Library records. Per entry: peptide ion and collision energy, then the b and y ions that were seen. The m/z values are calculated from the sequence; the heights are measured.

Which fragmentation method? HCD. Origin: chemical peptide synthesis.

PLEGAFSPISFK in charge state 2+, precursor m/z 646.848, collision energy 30
1) 147.113; 14 "y1"
2) 211.144; 65 "b2"
3) 294.181; 9 "y2"
4) 340.187; 25 "b3"
5) 381.213; 18 "y3"
6) 397.208; 8 "b4"
7) 468.245; 7 "b5"
8) 591.350; 46 "y5"
9) 615.314; 3 "b6"
10) 678.382; 28 "y6"
11) 702.346; 7 "b7"
12) 825.451; 30 "y7"
13) 896.488; 11 "y8"
14) 953.509; 68 "y9"
15) 1082.552; 100 "y10"
16) 1195.636; 36 "y11"

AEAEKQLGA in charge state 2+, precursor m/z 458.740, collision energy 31
1) 147.076; 49 "y2"
2) 201.087; 100 "b2"
3) 260.160; 6 "y3"
4) 272.124; 14 "b3"
5) 388.219; 11 "y4"
6) 401.167; 8 "b4"
7) 516.314; 32 "y5"
8) 529.262; 6 "b5"
9) 645.357; 15 "y6"
10) 657.320; 21 "b6"
11) 716.394; 56 "y7"
12) 770.404; 5 "b7"
13) 827.426; 8 "b8"

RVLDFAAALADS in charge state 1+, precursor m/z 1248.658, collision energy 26
1) 369.261; 5 "b3"
2) 484.288; 66 "b4"
3) 631.356; 3 "b5"
4) 773.430; 3 "b7"
5) 844.468; 2 "b8"
6) 957.552; 3 "b9"
7) 1028.589; 4 "b10"
8) 1143.616; 100 "b11"

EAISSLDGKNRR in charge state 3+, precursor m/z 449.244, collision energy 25
1) 175.119; 1 "y1"
2) 201.087; 4 "b2"
3) 314.171; 1 "b3"
4) 315.693; 9 "y5^2"
5) 373.207; 4 "y6^2"
6) 401.203; 1 "b4"
7) 429.749; 8 "y7^2"
8) 445.263; 1 "y3"
9) 473.265; 26 "y8^2"
10) 516.781; 100 "y9^2"
11) 573.323; 27 "y10^2"
12) 608.841; 4 "y11^2"
13) 630.379; 1 "y5"

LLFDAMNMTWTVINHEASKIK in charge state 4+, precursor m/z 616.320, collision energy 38
1) 130.102; 8 "y3^3"
2) 147.113; 83 "y1"
3) 227.175; 100 "b2"
4) 260.197; 40 "y2"
5) 406.735; 11 "y7^2"
6) 463.756; 21 "y8^2"
7) 475.324; 20 "y4"
8) 489.271; 12 "b4"
9) 520.298; 47 "y9^2"
10) 546.361; 24 "y5"
11) 560.308; 23 "b5"
12) 569.833; 26 "y10^2"
13) 620.356; 81 "y11^2"
14) 675.404; 27 "y6"
15) 691.348; 19 "b6"
16) 713.396; 54 "y12^2"
17) 763.920; 22 "y13^2"
18) 805.391; 19 "b7"
19) 812.462; 34 "y7"
20) 829.440; 15 "y14^2"
21) 926.505; 76 "y8"
22) 1039.589; 59 "y9"
23) 1138.658; 20 "y10"
24) 1239.706; 27 "y11"
25) 1425.785; 18 "y12"

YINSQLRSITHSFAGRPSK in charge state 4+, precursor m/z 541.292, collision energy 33
1) 147.113; 16 "y1"
2) 277.155; 10 "b2"
3) 425.233; 4 "y8^2"
4) 493.762; 6 "y9^2"
5) 540.283; 5 "b14^3"
6) 544.320; 8 "y5"
7) 591.324; 13 "y16^3"
8) 615.357; 18 "y6"
9) 629.338; 100 "y17^3"
10) 644.344; 4 "y12^2"
11) 667.033; 33 "y18^3"
12) 762.426; 24 "y7"
13) 842.966; 3 "y15^2"
14) 849.458; 33 "y8"
15) 886.482; 5 "y16^2"
16) 986.517; 5 "y9"

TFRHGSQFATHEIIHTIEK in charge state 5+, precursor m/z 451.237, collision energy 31
1) 147.113; 100 "y1"
2) 271.645; 25 "b4^2"
3) 276.155; 56 "y2"
4) 300.156; 6 "b5^2"
5) 314.177; 9 "y5^2"
6) 343.672; 9 "b6^2"
7) 373.877; 8 "y9^3"
8) 389.239; 47 "y3"
9) 405.224; 10 "b3"
10) 407.559; 5 "y10^3"
11) 407.701; 77 "b7^2"
12) 424.207; 12 "b11^3"
13) 467.222; 49 "b12^3"
14) 481.236; 46 "b8^2"
15) 490.287; 37 "y4"
16) 491.782; 8 "y8^2"
17) 504.916; 19 "b13^3"
18) 516.754; 37 "b9^2"
19) 542.283; 12 "b4"
20) 560.311; 11 "y9^2"
21) 567.278; 9 "b10^2"
22) 599.305; 10 "b5"
23) 627.346; 27 "y5"
24) 635.807; 22 "b11^2"
25) 686.337; 19 "b6"
26) 700.329; 50 "b12^2"
27) 740.430; 19 "y6"
28) 756.871; 28 "b13^2"
29) 813.413; 12 "b14^2"
30) 814.395; 23 "b7"

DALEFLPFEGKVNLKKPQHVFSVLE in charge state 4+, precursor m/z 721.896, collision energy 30
1) 148.060; 100 "y1"
2) 187.071; 67 "b2"
3) 261.145; 72 "y2"
4) 300.155; 54 "b3"
5) 429.198; 37 "b4"
6) 576.266; 21 "b5"
7) 651.370; 4 "y17^3"
8) 689.350; 8 "b6"
9) 732.744; 37 "y19^3"
10) 764.423; 6 "b20^3"
11) 770.439; 19 "y20^3"
12) 813.446; 10 "b21^3"
13) 819.462; 6 "y21^3"
14) 830.441; 8 "y7"
15) 862.476; 10 "y22^3"
16) 875.479; 24 "b23^3"
17) 912.031; 6 "y16^2"
18) 976.552; 16 "y17^2"
19) 1055.552; 6 "y9"
20) 1098.612; 75 "y19^2"
21) 1155.154; 13 "y20^2"

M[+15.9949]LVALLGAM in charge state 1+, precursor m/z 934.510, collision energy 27
1) 221.095; 2 "y2"
2) 261.127; 30 "b2"
3) 278.117; 6 "y3"
4) 360.195; 65 "b3"
5) 391.201; 10 "y4"
6) 431.232; 81 "b4"
7) 504.285; 13 "y5"
8) 544.316; 100 "b5"
9) 575.322; 11 "y6"
10) 657.400; 59 "b6"
11) 674.391; 6 "y7"
12) 714.422; 27 "b7"
13) 785.459; 25 "b8"

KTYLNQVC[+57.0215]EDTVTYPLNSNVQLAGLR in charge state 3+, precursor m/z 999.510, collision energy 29
1) 175.119; 11 "y1"
2) 345.224; 8 "y3"
3) 416.262; 8 "y4"
4) 506.297; 4 "b4"
5) 641.367; 50 "y12^2"
6) 657.404; 11 "y6"
7) 676.811; 8 "b11^2"
8) 722.899; 16 "y13^2"
9) 756.473; 7 "y7"
10) 776.869; 8 "b13^2"
11) 870.516; 7 "y8"
12) 906.927; 5 "b15^2"
13) 957.548; 17 "y9"
14) 1071.591; 28 "y10"
15) 1184.675; 10 "y11"
16) 1251.567; 7 "b10"
17) 1281.727; 100 "y12"
18) 1352.615; 6 "b11"
19) 1444.791; 10 "y13"
20) 1451.683; 6 "b12"
21) 1545.838; 8 "y14"
22) 1715.795; 8 "b14"

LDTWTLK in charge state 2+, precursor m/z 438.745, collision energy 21
1) 147.113; 12 "y1"
2) 229.118; 53 "b2"
3) 260.197; 2 "y2"
4) 324.689; 4 "y5^2"
5) 330.166; 6 "b3"
6) 361.245; 9 "y3"
7) 547.324; 14 "y4"
8) 648.372; 100 "y5"
9) 763.398; 88 "y6"